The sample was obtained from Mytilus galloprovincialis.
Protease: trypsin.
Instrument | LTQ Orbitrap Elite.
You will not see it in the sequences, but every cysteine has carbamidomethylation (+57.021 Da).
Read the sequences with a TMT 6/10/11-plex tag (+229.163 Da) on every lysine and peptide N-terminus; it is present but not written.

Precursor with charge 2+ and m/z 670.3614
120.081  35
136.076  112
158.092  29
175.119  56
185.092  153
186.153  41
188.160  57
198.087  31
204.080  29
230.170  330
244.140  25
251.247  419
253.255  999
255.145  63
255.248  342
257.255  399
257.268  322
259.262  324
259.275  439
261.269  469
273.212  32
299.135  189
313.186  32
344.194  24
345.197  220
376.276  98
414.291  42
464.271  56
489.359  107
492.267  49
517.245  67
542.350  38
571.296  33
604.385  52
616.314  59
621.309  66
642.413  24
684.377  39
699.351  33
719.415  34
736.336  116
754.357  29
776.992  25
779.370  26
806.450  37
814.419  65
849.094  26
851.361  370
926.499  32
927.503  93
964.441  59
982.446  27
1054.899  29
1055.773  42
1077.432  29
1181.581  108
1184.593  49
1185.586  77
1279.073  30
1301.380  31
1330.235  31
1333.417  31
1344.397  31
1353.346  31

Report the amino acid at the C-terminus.
Lysine, K.

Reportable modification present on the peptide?
No, there is none to report.

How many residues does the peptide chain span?
Number of residues: 7.

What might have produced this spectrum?
DFEDDIK (prob. 99%)

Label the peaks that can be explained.
120.081 = imm(F), 230.170 = whole tag, 345.197 = b1, 376.276 = y1, 464.271 = a2, 489.359 = y2, 492.267 = b2, 604.385 = y3, 621.309 = b3, 719.415 = y4, 736.336 = b4, 851.361 = b5, 964.441 = b6

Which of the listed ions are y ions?
y1, y2, y3 and y4.